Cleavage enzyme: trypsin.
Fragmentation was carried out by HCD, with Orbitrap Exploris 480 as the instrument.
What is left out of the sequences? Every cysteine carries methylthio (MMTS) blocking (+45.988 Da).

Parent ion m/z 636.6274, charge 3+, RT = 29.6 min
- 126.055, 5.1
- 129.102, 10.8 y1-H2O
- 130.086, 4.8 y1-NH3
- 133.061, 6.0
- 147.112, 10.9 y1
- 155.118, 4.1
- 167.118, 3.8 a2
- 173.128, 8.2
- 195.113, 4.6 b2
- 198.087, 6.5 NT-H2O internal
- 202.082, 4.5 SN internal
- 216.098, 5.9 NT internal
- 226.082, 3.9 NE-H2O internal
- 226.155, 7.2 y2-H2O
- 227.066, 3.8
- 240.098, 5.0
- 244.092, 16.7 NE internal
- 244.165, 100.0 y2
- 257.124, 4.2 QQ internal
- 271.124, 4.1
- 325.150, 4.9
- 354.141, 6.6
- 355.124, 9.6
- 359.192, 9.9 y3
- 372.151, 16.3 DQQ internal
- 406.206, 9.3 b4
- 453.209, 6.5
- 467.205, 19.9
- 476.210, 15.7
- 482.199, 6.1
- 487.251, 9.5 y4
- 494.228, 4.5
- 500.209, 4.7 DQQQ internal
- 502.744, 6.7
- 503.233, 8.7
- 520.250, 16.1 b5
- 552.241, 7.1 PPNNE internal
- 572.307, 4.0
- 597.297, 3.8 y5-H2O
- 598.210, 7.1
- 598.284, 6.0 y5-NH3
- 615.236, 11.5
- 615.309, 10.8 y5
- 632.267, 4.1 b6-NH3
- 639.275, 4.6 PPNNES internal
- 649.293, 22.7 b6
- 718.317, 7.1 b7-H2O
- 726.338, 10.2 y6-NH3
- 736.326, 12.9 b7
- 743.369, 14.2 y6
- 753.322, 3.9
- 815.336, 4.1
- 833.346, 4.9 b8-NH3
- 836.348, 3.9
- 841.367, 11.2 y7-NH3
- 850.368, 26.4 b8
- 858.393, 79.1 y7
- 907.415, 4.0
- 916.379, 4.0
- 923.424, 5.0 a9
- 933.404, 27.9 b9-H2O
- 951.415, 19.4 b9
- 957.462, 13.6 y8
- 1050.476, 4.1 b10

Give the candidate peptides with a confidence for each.
PPPNNESNTVDQQQDPK, probability 0.99